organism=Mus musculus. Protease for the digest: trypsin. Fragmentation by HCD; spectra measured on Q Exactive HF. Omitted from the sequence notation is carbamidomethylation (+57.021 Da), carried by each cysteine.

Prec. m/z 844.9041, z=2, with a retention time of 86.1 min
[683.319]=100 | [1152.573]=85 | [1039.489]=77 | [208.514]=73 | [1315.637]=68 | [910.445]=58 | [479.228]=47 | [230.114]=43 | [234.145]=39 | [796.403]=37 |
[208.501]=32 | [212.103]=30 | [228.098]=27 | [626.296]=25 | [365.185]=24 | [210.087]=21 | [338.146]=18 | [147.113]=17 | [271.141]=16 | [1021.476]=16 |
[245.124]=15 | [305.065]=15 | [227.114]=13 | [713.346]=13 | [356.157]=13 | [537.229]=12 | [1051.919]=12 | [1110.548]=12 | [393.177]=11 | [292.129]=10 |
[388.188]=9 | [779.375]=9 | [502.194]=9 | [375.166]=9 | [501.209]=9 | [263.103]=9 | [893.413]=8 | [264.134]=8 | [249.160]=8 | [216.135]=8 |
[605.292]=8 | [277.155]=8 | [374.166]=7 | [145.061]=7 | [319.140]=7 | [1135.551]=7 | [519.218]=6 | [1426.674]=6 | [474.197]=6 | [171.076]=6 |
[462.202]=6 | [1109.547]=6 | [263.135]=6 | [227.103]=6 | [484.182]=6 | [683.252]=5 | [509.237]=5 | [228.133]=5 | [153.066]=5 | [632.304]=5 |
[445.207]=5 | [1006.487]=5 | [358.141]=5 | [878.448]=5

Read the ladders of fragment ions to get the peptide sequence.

At charge 2+, a precursor m/z of 844.9041 gives a neutral mass of 1687.794 Da.

y series | from C-terminus | start H2O + H+ (19.018):
y1 147.113: +128.095 = K
y2 234.145: +87.032 = S
y3 365.185: +131.040 = M
y4 479.228: +114.043 = N
y5 626.296: +147.068 = F
y6 683.319: +57.023 = G
y7 796.403: +113.084 = L/I
y8 910.445: +114.042 = N
y9 1039.489: +129.044 = E
y10 1152.573: +113.084 = L/I
y11 1315.637: +163.064 = Y
Interval from the last y ion to the full peptide (MH+): 373.16 = an unresolved gap

In the b series, reading runs from the N-terminus and begins at a proton (1.007):
b2 145.061: +144.054 = a mass that would fit G + S
b4 374.166: +229.105 = a mass that would fit Q + T
b5 537.229: +163.063 = Y
b? 1006.487: +469.258 = an unresolved gap

Partial sequence: <gap 144.054><gap 229.105>YLENLGFNMSK. Any L could be I.

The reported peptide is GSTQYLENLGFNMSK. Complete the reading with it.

GS weighs 144.053, for the gap of 144.054.
TQ weighs 229.106, for the gap of 229.105.
The whole peptide comes to 1687.788 Da, against 1687.794 measured.

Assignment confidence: confident, 99%
Annotation: y1 +K at 147.113, y2 +S at 234.145, y3 +M at 365.185, y4 +N at 479.228, y5 +F at 626.296, y6 +G at 683.319, y7 +L at 796.403, y8 +N at 910.445, y9 +E at 1039.489, y10 +L at 1152.573, y11 +Y at 1315.637, b2 +GS at 145.061, b4 +TQ at 374.166, b5 +Y at 537.229, b9 at 1006.487, y2-18 at 216.135, y4-17 at 462.202, y7-17 at 779.375, y9-18 at 1021.476, y10-17 at 1135.551, y12-17 at 1426.674, y12-18^2 at 713.346, b3-18 at 228.098, b4-18 at 356.157, b5-18 at 519.218, b6-18 at 632.304, a5 at 509.237, int(TQ-18) at 212.103, int(NL) at 228.133, int(TQ) at 230.114, int(YL-28) at 249.160, int(QY-28) at 264.134, int(YL) at 277.155, int(QY) at 292.129, int(GFN) at 319.140, int(TQY-18) at 375.166, int(TQY) at 393.177